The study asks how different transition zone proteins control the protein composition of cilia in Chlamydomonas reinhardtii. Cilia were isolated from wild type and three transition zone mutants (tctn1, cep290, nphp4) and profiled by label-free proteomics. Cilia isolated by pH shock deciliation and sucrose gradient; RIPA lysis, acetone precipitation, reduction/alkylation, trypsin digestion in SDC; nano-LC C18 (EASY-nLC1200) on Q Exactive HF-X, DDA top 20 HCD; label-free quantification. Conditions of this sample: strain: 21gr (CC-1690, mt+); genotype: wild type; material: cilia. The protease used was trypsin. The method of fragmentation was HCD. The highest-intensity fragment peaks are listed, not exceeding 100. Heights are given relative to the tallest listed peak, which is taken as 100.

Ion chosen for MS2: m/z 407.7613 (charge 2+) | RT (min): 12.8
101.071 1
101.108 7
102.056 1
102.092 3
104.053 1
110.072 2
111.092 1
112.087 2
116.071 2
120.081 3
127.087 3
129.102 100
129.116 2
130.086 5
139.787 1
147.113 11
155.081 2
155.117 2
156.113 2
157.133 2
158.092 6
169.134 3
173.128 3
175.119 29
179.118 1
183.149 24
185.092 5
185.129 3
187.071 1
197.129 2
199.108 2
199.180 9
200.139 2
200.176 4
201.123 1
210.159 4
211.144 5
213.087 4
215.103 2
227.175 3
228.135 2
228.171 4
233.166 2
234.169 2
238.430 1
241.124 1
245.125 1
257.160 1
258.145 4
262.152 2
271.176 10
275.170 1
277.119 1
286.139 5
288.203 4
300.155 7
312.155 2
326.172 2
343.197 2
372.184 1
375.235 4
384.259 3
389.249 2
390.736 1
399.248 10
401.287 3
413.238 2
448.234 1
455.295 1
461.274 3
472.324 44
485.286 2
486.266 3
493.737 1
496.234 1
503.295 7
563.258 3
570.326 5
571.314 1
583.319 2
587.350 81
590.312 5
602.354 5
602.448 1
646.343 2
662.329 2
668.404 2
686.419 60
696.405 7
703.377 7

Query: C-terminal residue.
Arginine [R].

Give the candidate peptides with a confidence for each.
KVDALLR
Confidence: 0.99

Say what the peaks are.
y1	175.119
y2	288.203
y3	401.287
y4	472.324
y5	587.350
y6	686.419
b2	228.171
b3	343.197
y1-NH3	158.092
y2-NH3	271.176
y3-NH3	384.259
y4-NH3	455.295
y5-NH3	570.326
y6-H2O	668.404
b2-H2O	210.159
b2-NH3	211.144
b3-NH3	326.172
b4-NH3²⁺	199.108
a1	101.108
a2	200.176
precursor-NH3²⁺	399.248
AL-CO internal	157.133
AL internal	185.129
DA internal	187.071
LL-CO internal	199.180
VD internal	215.103
LL internal	227.175
VDA internal	286.139
DAL internal	300.155
DALL internal	413.238
Imm-R-NH3	112.087

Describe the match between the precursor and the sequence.
The calculated m/z equals 407.7609; accordingly, the error equals +1.0 ppm.

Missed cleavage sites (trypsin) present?
The enzyme failed to cut after K1, giving a count of 1.

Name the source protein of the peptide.
Dynein gamma chain, flagellar outer arm (ODA2, Q39575), residues 1700 to 1706 (shared; other genes: 1).

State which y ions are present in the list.
y1, y2, y3, y4, y5 and y6.